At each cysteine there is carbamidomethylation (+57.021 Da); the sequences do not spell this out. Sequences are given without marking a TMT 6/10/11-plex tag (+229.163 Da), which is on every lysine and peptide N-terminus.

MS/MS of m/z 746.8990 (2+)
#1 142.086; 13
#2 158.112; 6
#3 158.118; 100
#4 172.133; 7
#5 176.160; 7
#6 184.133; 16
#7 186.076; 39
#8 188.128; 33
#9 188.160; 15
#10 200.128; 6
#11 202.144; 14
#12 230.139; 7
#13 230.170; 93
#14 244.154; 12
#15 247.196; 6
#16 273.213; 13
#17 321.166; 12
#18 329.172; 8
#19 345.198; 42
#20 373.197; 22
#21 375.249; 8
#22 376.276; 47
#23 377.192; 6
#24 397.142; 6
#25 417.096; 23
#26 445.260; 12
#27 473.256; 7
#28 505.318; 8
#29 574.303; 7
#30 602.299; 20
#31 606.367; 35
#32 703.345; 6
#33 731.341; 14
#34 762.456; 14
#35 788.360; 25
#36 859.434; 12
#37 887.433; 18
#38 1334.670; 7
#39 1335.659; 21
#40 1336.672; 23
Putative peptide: DQEEGVTEK
Probability: 99%
Calculated monoisotopic mass: 1491.7822 Da; Precursor error: +0.8 ppm; Backbone bonds with an ion: 8 of 8; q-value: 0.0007; Protein match: Metal cation symporter ZIP14 (Slc39a14, Q75N73)
Ion assignments:
376.276  y1
505.318  y2
606.367  y3
762.456  y5
345.198  b1
473.256  b2
602.299  b3
731.341  b4
788.360  b5
887.433  b6
445.260  a2
574.303  a3
703.345  a4
859.434  a6
230.170  whole tag

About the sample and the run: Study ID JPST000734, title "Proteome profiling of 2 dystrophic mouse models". The sample derives from Mus musculus. The sample: strain: C57BL/6 background; material: tibialis anterior muscle; health: mixed: healthy and Duchenne muscular dystrophy models; time: 80 weeks of age; multiplexed genotypes: wild type, mdx, mdx52 (3 mice each); fraction: IEF fraction 17. Proteolytic enzyme: trypsin. Acquisition details: instrument Q Exactive, fragmentation HCD.